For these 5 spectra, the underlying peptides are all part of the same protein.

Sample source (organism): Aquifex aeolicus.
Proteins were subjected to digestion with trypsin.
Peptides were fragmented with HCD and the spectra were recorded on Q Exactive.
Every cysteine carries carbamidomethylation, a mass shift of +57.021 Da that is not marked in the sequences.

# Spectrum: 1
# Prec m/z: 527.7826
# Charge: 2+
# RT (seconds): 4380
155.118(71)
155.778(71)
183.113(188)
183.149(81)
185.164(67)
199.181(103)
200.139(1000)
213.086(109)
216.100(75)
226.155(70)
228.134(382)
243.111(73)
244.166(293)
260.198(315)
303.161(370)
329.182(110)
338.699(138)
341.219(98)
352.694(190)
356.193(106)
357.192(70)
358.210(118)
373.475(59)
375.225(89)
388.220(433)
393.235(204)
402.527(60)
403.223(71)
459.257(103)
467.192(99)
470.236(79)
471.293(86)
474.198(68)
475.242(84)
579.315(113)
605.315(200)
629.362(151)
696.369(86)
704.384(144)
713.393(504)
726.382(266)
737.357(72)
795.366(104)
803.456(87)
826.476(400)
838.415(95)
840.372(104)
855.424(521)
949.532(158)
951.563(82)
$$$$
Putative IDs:
* AKEFGFDLK (99%)
Peaks accounted for:
183.113	b2-NH3
200.139	b2
260.198	y2
329.182	b3
375.225	y3
467.192	int FGFD
579.315	y5
726.382	y6
795.366	b7
855.424	y7
Likely interfering peptide: NLINQLNPK [z=2] - b2 228.134, y2 244.166, b3 341.219, y3 358.210, y4 471.293, y6 713.393, y7 826.476

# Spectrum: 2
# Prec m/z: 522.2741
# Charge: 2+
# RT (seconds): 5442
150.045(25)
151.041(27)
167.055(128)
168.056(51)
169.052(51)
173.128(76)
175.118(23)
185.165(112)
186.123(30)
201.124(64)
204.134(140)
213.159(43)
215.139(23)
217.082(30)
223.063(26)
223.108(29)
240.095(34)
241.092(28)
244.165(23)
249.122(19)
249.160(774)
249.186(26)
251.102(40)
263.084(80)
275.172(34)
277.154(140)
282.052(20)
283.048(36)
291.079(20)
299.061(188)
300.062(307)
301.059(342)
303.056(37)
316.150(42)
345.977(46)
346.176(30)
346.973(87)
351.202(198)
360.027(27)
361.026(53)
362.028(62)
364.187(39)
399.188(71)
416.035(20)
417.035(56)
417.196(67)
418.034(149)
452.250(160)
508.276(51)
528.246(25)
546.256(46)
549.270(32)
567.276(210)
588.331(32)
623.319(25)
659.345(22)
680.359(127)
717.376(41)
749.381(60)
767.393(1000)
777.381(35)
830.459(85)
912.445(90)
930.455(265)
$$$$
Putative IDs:
* LYSIDTFGK (99%)
Peaks accounted for:
173.128	int SI-CO
186.123	y2-H2O
201.124	int SI
204.134	y2
217.082	int DT
223.108	int YS-CO
249.122	int TF
249.160	a2
251.102	int YS
277.154	b2
316.150	int SID
346.176	b3-H2O
351.202	y3
364.187	b3
417.196	int SIDT
452.250	y4
549.270	y5-H2O
567.276	y5
680.359	y6
749.381	y7-H2O
767.393	y7
912.445	y8-H2O
930.455	y8

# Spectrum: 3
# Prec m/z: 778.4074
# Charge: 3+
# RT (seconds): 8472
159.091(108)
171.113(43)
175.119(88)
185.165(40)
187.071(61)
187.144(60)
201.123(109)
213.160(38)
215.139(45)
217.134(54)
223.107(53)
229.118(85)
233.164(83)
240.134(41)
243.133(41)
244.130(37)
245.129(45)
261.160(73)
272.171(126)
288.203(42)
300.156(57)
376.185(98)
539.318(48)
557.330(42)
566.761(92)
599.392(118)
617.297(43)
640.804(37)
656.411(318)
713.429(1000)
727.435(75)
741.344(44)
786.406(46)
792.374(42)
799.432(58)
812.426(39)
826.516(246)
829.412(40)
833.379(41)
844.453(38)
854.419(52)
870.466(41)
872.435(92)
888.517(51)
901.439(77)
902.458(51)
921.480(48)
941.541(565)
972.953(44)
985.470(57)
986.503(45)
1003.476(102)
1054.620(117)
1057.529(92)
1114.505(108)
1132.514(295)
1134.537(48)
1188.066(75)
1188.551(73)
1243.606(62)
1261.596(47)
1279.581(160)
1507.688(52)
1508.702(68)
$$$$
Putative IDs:
* EGLTDKDLMEFIDIGGPTLIR (99%)
Peaks accounted for:
171.113	int GL
175.119	y1
187.071	b2
187.144	int LT-CO
201.123	int DL-CO
215.139	int LT
229.118	int DL
233.164	int FI-CO
244.130	int DK
261.160	int FI
288.203	y2
300.156	b3
376.185	int FID
566.761	b10++
599.392	y5
656.411	y6
713.429	y7
741.344	b7-H2O
826.516	y8
854.419	b8-H2O
872.435	b8
941.541	y9
985.470	b9-H2O
1003.476	b9
1054.620	y10
1114.505	b10-H2O
1132.514	b10
1261.596	b11-H2O
1279.581	b11
1507.688	b13
1508.702	b13 13C

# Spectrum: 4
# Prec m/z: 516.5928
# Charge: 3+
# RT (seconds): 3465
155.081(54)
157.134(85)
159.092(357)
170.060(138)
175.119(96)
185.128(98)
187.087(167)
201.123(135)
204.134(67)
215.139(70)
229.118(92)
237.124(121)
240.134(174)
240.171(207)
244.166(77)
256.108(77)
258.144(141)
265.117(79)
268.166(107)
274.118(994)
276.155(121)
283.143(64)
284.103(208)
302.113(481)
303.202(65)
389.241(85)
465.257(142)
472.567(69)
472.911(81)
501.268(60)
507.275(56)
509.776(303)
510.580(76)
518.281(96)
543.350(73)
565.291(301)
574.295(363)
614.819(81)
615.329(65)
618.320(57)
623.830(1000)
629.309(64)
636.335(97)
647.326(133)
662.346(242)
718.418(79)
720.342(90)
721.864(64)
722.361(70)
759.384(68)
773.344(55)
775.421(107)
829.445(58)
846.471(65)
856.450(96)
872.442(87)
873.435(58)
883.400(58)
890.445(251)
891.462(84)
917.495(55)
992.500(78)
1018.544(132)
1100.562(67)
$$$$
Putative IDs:
* DWVEKDKEEIEK (99%)
Peaks accounted for:
159.092	imm W
201.123	int VE-CO
229.118	int VE
258.144	y2-H2O
274.118	a2
276.155	y2
284.103	b2-H2O
302.113	b2
389.241	y3
501.268	y8-NH3++
509.776	y8++
518.281	y4
565.291	y9-H2O++
574.295	y9++
614.819	y10-H2O++
623.830	y10++
629.309	y5-H2O
647.326	y5
773.344	b6
775.421	y6
872.442	y7-H2O
890.445	y7
1018.544	y8

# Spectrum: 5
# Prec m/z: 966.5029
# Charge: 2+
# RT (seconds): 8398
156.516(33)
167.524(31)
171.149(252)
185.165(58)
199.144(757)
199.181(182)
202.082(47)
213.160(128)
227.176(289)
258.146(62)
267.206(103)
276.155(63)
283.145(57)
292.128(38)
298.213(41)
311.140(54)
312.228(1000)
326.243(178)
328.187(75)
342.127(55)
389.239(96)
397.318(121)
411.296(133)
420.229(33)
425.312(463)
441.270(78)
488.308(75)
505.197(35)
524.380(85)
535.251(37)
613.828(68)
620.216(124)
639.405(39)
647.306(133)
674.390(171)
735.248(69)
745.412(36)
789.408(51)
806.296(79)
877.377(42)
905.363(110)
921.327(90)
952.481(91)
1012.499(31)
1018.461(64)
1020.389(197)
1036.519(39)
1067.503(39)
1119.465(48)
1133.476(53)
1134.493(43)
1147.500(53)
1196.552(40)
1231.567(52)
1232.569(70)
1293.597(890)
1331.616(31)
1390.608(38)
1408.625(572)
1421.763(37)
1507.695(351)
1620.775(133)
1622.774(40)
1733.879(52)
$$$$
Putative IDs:
* VVILVDPEDYDWVIEK (99%)
Peaks accounted for:
171.149	a2
185.165	int VI-CO
199.144	b2
199.181	int IL-CO
213.160	int VI
227.176	int IL
258.146	y2-H2O
276.155	y2
312.228	b3
326.243	int VIL
328.187	int LVD
342.127	int DPE
389.239	y3
397.318	a4
425.312	b4
441.270	int ILVD
488.308	y4
524.380	b5
620.216	int PEDYD
639.405	b6
647.306	y10++
674.390	y5
789.408	y6
806.296	int PEDYDW
952.481	y7
1067.503	y8
1196.552	y9
1293.597	y10
1390.608	y11-H2O
1408.625	y11
1507.695	y12
1620.775	y13

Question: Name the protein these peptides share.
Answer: Bifunctional purine biosynthesis protein PurH (purH, O67775).

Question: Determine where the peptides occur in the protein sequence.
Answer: DWVEKDKEEIEK (76-87), EGLTDKDLMEFIDIGGPTLIR (109-129), VVILVDPEDYDWVIEK (138-153), LYSIDTFGK (189-197), AKEFGFDLK (438-446).

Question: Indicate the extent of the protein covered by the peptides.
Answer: Sequence coverage: 67/506 residues, 13%.